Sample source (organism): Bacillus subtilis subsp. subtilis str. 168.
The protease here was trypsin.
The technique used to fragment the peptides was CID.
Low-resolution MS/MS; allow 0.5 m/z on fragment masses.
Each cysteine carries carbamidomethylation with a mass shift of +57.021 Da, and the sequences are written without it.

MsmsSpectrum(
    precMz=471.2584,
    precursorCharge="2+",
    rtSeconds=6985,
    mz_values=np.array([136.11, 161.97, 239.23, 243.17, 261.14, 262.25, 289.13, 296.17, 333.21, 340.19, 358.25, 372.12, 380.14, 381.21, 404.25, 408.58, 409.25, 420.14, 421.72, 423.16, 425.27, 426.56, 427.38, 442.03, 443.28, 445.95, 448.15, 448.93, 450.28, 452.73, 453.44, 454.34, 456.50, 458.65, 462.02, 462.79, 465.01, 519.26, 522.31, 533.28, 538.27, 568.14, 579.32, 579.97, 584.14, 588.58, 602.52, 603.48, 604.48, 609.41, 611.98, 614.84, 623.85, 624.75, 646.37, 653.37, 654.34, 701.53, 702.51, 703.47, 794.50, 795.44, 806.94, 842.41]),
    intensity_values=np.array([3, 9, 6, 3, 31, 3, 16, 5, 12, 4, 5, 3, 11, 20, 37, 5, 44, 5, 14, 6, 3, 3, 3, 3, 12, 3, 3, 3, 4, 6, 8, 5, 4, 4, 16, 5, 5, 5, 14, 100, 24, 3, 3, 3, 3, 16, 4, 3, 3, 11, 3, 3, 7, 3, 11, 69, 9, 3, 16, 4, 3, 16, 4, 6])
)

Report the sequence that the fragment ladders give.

A neutral mass of 940.502 Da follows from the precursor at m/z 471.2584 with charge 2+.

y series | from C-terminus | start H2O + H+ (19.018):
y2 333.21: +314.19 = a mass that would fit K/Q + W
y3 404.25: +71.04 = A
y4 533.28: +129.03 = E
y5 646.37: +113.09 = L/I
Going from the last y ion to the whole peptide (MH+): 295.14 = a gap, not read here

Start at 1.007 (a proton) and follow the b series from the N-terminus:
b? 296.17: +295.16 = a gap, not read here
b? 409.25: +113.08 = L/I
b? 538.27: +129.02 = E
b? 609.41: +71.14 = A
b? 795.44: +186.03 = W
From the last b ion up to MH+ less water: 128.06 = K/Q

Combined: (295.16 Da)LEAW(K/Q). These steps give only the mass of each gap. L is written for L/I.

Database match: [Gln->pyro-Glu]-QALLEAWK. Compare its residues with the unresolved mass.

[Gln->pyro-Glu]-QAL accounts for the 295.16 gap (calc. 295.153).
Its calculated mass is 940.502 Da, and the precursor gives 940.502.

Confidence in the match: 99%
Ion assignments:
- 296.17: b3
- 333.21: y2
- 380.14: y6 2+
- 404.25: y3
- 409.25: b4
- 462.02: precursor-H2O 2+
- 533.28: y4
- 538.27: b5
- 609.41: b6
- 646.37: y5
- 795.44: b7